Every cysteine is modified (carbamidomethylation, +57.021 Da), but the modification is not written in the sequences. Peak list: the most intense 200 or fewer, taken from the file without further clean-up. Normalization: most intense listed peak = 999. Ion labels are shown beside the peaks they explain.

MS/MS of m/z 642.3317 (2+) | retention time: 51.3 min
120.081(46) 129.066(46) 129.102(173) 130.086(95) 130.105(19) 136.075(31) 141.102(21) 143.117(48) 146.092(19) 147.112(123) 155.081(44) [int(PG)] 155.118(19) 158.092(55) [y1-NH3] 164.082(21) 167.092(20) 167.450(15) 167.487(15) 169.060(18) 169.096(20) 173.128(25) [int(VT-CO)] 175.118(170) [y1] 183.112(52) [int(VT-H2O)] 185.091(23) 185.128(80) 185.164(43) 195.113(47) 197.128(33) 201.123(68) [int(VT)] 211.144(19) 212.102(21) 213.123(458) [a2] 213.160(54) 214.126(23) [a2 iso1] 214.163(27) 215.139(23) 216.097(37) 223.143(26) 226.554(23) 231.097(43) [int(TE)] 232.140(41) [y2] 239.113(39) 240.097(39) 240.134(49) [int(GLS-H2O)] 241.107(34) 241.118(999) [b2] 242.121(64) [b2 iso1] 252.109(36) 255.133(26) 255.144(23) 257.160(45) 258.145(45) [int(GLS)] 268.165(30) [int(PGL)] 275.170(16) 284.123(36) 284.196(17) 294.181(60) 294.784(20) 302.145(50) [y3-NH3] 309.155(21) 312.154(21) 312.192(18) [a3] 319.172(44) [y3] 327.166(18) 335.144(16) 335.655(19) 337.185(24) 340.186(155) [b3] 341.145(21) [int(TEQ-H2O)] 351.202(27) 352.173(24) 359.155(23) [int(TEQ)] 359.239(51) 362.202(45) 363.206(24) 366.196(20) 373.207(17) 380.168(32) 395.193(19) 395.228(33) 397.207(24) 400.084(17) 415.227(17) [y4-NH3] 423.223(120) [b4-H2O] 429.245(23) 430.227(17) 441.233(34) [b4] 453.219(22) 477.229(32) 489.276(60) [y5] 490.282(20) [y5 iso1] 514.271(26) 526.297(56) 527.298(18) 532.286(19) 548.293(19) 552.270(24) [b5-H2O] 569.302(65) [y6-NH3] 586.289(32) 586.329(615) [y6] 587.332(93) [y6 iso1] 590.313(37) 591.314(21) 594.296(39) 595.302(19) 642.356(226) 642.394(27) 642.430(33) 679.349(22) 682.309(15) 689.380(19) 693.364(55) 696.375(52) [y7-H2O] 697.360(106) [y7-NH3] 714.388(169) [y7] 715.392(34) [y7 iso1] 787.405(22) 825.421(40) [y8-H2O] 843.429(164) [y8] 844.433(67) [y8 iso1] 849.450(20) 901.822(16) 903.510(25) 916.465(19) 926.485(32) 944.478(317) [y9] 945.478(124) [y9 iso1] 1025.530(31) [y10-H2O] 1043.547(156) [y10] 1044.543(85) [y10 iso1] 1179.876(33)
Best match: [+26.0157]-VDVTEQPGLSGR
ID confidence: 0.85
Runners-up: -
PTMs: an acetaldehyde adduct on the N-terminus
Explained intensity: 62%
Bonds covered: 9 of 11
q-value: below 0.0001
Precursor neutral mass: 1282.649 Da
Stretches of unproven order: V1-D2, G8-L9

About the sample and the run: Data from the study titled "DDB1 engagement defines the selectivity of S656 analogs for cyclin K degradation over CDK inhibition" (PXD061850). Source species: Homo sapiens. Sample conditions: strain: OCI-AML5; material: cells. Enzymatic digestion was performed using trypsin. The measurements used Q Exactive HF as the mass spectrometer and HCD for fragmentation.